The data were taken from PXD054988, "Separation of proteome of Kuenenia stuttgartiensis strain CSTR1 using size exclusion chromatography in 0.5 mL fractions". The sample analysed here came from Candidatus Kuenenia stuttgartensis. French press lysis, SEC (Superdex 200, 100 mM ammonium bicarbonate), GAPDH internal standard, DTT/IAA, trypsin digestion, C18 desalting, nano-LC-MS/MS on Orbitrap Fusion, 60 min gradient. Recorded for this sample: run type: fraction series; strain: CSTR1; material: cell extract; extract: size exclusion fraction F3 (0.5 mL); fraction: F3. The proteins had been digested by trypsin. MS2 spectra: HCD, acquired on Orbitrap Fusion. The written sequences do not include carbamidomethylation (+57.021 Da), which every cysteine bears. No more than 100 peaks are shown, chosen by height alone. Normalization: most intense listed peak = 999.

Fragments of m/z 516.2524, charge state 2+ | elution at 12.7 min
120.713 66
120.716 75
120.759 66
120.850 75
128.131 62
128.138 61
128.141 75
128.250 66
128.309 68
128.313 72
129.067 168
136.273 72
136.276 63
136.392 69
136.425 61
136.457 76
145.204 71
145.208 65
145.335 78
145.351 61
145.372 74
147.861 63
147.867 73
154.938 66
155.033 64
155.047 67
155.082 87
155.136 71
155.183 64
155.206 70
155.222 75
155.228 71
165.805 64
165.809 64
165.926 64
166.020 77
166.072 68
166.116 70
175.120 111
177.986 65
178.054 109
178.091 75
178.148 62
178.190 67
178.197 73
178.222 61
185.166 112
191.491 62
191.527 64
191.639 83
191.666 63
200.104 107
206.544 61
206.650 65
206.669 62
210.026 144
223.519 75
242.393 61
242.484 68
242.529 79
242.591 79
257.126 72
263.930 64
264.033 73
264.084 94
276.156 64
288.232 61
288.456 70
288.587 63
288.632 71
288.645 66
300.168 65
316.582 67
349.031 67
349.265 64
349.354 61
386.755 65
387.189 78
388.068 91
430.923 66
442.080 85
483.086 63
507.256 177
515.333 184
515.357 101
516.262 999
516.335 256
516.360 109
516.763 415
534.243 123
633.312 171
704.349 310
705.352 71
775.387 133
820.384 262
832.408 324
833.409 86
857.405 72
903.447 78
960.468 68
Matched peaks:
| m/z | ion |
|---|---|
| 276.156 | y2 |
| 534.243 | y4 |
| 633.312 | y5 |
| 704.349 | y6 |
| 775.387 | y7 |
| 832.408 | y8 |
| 903.447 | y9 |
| 960.468 | y10 |
| 129.067 | b2 |
| 200.104 | b3 |
| 257.126 | b4 |
| 387.189 | y3-H2O |
| 507.256 | precursor-H2O++ |
| 705.352 | y6 iso1 |
| 833.409 | y8 iso1 |
Proposed sequence: AGAGAAVEEEK
Match confidence: 0.99
PTMs: none; Calculated monoisotopic mass: 1030.4931 Da; Precursor mass error: -2.8 ppm; Matched intensity: 20%; Backbone bonds with an ion: 8 of 10; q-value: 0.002; Source protein: Large ribosomal subunit protein bL12 (rplL, Q1Q129); Protein positions: 59-69; Taxon: Kuenenia stuttgartiensis; Neutral mass: 1030.490 Da